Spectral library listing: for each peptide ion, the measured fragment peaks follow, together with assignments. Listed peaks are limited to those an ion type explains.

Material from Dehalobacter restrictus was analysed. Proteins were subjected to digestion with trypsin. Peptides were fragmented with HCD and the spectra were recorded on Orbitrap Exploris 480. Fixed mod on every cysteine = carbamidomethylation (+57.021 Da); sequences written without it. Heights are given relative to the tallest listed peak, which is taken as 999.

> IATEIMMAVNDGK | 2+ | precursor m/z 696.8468
129.102: 394 = y1-18
130.086: 114 = y1-17
147.113: 201 = y1
155.081: 132 = int. AT-18
157.133: 464 = a2
173.092: 156 = int. AT
185.128: 614 = b2
203.103: 185 = int. TE-28
204.134: 261 = y2
213.087: 133 = int. TE-18
231.098: 483 = int. TE
268.166: 192 = b3-18
285.156: 119 = int. AVN
286.176: 179 = b3
302.135: 131 = y3-17
319.161: 220 = y3
334.125: 123 = int. MMA
344.182: 211 = int. TEI
387.225: 90 = a4
397.208: 247 = b4-18
415.219: 267 = b4
416.178: 113 = y4-17
433.204: 585 = y4
532.273: 377 = y5
603.310: 554 = y6
734.350: 706 = y7
865.389: 999 = y8
978.474: 478 = y9
1107.517: 175 = y10
1208.565: 239 = y11
1279.602: 111 = y12
Confidence: 99%

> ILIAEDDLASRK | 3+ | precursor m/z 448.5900
129.102: 41 = y1-18
147.113: 41 = y1
157.133: 247 = int. IA-28
173.092: 128 = int. AE-28
185.128: 250 = int. IA
199.181: 999 = a2
201.087: 147 = int. AE
227.067: 19 = int. ED-18
227.176: 391 = b2
245.077: 21 = int. ED
287.687: 43 = y5^2+
298.213: 30 = int. LIA
303.214: 21 = y2
314.172: 43 = int. IAE
316.114: 47 = int. AED
342.093: 25 = int. EDD-18
344.145: 17 = int. DDL
345.201: 28 = y6^2+
360.104: 40 = int. EDD
390.246: 151 = y3
402.714: 81 = y7^2+
415.183: 16 = int. DDLA
429.198: 27 = int. IAED
431.141: 80 = int. AEDD
443.274: 16 = y4-18
444.256: 20 = y4-17
458.231: 119 = y8-18^2+
461.283: 375 = y4
467.235: 187 = y8^2+
493.749: 17 = y9-18^2+
494.249: 21 = y9-18^2+ 13C
502.754: 471 = y9^2+
559.296: 221 = y10^2+
574.367: 273 = y5
615.839: 36 = y11^2+
672.364: 17 = y6-17
689.393: 236 = y6
786.414: 24 = y7-18
787.399: 16 = y7-17
804.421: 427 = y7
915.451: 65 = y8-18
933.463: 384 = y8
986.489: 36 = y9-18
1004.500: 602 = y9
Confidence: 99%

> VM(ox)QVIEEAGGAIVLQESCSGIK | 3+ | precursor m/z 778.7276
129.102: 91 = y1-18
130.086: 114 = y1-17
147.113: 220 = y1
185.165: 213 = int. VI-28
186.087: 85 = int. AGG
200.139: 51 = int. QV-28
213.160: 158 = int. VI
228.134: 84 = int. QV
242.150: 139 = int. LQ
247.111: 145 = b2
257.125: 49 = int. AGGA
258.109: 74 = int. QE
276.102: 59 = int. M(ox)Q
317.218: 108 = y3
341.218: 100 = int. QVI
375.170: 237 = b3
404.250: 164 = y4
445.706: 117 = y8-18^2+
446.243: 75 = a4
474.238: 298 = b4
488.252: 69 = int. M(ox)QVI
511.253: 49 = y9^2+
564.281: 172 = y5
587.322: 275 = b5
651.313: 504 = y6
716.365: 150 = b6
762.348: 75 = y7-18
780.353: 633 = y7
845.407: 207 = b7
890.403: 102 = y8-18
891.388: 336 = y8-17
898.432: 51 = b8-18
908.413: 762 = y8
916.444: 133 = b8
973.466: 75 = b9
1003.482: 67 = y9-18
1021.498: 999 = y9
1030.486: 279 = b10
1083.515: 72 = b11-18
1101.524: 563 = b11
1120.566: 690 = y10
1214.608: 117 = b12
1233.651: 147 = y11
Confidence: 99%

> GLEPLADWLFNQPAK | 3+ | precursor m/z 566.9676
120.081: 711 = imm. F
129.102: 236 = y1-18
130.086: 119 = y1-17
143.118: 999 = a2
147.113: 265 = y1
159.077: 57 = int. AD-28
159.092: 416 = imm. W
169.097: 67 = int. PA
171.113: 510 = b2
183.149: 354 = int. PL-28
187.072: 83 = int. AD
200.139: 54 = y2-18
201.124: 50 = y2-17
211.144: 283 = int. PL
215.139: 78 = int. LE-28
218.151: 82 = y2
233.166: 51 = int. LF-28
243.109: 71 = int. NQ
243.134: 65 = int. LE
261.160: 63 = int. LF
262.119: 65 = int. FN
282.181: 137 = int. PLA
300.155: 101 = b3
302.114: 66 = int. DW
315.203: 643 = y3
373.151: 58 = int. ADW
390.177: 74 = int. FNQ
397.208: 430 = b4
425.250: 92 = y4-18
426.234: 156 = y4-17
443.261: 68 = y4
540.278: 76 = y5-17
557.304: 278 = y5
583.290: 97 = int. PLADW
687.346: 62 = y6-17
696.359: 56 = b7
704.372: 719 = y6
817.455: 190 = y7
882.438: 81 = b8
1003.534: 69 = y8
1189.594: 91 = y10
Confidence: 99%